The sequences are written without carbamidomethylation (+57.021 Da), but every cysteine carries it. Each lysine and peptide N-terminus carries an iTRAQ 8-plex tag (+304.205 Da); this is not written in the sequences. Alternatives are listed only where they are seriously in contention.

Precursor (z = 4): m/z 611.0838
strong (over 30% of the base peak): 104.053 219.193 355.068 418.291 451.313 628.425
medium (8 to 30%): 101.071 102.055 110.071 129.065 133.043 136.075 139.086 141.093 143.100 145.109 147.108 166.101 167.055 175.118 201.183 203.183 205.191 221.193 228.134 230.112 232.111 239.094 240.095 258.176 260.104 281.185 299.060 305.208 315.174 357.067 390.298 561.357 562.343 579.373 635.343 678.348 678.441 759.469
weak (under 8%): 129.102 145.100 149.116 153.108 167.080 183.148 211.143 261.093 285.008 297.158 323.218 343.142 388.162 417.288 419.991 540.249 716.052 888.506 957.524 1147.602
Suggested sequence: LPLMECVQMTQQVQK
Assignment confidence: 99%
Chemical formula: C91[13C]14H181N27[15N]2O30S3
Theoretical neutral mass: 2440.3102 Da
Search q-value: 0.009
Protein's organism: Ctenopharyngodon idella
Peak labels:
418.291 → b1
451.313 → y1
628.425 → b3
104.053 → Imm-M
101.071 → Imm-Q
562.343 → y2-NH3
579.373 → y2
305.208 → whole tag
133.043 → Imm-C(cam)
678.441 → y3
102.055 → Imm-E
390.298 → a1
561.357 → y2-H2O
759.469 → b4
388.162 → internal CVQ
888.506 → b5
1147.602 → b7

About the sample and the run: Cleavage enzyme: trypsin. The instrument was Q Exactive.